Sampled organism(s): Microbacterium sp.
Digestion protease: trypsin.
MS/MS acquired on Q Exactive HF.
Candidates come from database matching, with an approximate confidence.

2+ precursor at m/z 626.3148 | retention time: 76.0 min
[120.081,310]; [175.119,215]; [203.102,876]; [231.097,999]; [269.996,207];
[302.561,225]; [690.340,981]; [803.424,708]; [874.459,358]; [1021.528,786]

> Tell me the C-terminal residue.
Arginine, symbol R.

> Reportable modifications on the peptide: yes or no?
No.

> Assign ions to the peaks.
175.119: y1 | 690.340: y6 | 803.424: y7 | 874.459: y8 | 1021.528: y9 | 231.097: b2 | 203.102: a2 | 120.081: immonium F

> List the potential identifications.
TEFALSDDVVR
Estimated confidence: near certain, 99%

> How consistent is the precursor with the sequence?
Calculation gives m/z 626.3144, hence an error of +0.6 ppm.

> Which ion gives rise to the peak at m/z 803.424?
At m/z 803.424 the ion is y7, which denotes the last 7 residues (LSDDVVR), charge 1+.